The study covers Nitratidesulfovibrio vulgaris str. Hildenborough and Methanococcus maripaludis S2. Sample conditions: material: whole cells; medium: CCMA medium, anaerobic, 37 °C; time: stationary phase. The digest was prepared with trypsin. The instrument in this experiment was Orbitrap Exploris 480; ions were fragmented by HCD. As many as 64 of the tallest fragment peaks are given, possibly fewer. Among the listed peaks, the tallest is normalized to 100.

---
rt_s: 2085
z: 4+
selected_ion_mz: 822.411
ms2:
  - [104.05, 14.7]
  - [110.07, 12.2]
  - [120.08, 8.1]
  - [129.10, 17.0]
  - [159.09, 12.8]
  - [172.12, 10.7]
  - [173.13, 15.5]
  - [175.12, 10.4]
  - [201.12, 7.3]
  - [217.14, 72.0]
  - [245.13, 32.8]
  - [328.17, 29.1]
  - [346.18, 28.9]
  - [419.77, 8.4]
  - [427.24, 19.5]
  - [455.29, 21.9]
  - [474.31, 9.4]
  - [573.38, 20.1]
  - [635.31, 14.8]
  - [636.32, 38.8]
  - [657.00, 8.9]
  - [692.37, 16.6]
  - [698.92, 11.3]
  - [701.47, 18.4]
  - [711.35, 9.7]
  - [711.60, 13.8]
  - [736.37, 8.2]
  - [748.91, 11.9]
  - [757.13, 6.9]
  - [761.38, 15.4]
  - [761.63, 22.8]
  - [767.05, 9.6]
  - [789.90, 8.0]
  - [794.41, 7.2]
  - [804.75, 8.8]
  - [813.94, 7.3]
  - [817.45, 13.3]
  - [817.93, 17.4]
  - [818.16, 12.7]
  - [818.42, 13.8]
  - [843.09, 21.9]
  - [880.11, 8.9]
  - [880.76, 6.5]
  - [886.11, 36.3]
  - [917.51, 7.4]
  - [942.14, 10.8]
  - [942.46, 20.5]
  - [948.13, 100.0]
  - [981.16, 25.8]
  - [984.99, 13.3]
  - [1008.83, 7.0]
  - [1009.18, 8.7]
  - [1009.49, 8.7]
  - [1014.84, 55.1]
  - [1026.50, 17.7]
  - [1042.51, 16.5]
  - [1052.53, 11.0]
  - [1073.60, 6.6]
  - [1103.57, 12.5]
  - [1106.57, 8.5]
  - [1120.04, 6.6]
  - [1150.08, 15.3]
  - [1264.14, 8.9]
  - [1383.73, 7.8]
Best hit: MLTVWEDLSKDGYDHLTEEDAHKVLSVR (confident)
Elemental formula: C144H224N38O48S
Monoisotopic mass: 3285.5976 Da
Share of listed intensity explained: 72%
Bond coverage: 20 of 27
Species: Nitratidesulfovibrio vulgaris
Precursor neutral mass: 3285.615 Da
Residues the ladder does not order: G12-D14, T17-D20, L25-V27
Annotation: 104.05: Imm-M; 110.07: Imm-H; 159.09: Imm-W; 173.13: int TV-28; 175.12: y1; 201.12: int TV; 217.14: a2; 245.13: b2; 328.17: b3-18; 346.18: b3; 419.77: y7^2; 427.24: b4-18; 455.29: y8^2; 474.31: y4; 573.38: y5; 657.00: y17^3; 692.37: y12^2; 701.47: y6; 748.91: y13^2; 761.38: y26^4; 761.63: y26^4+i; 767.05: y20^3; 804.75: y21^3; 817.45: y14^2; 818.16: prec-17^4; 818.42: prec-17^4+i; 843.09: y22^3; 886.11: y23^3; 948.13: y24^3; 981.16: y25^3; 984.99: y17^2; 1014.84: y26^3; 1042.51: y18^2; 1052.53: y27^3; 1106.57: y19^2; 1150.08: y20^2; 1264.14: y22^2; 1383.73: y12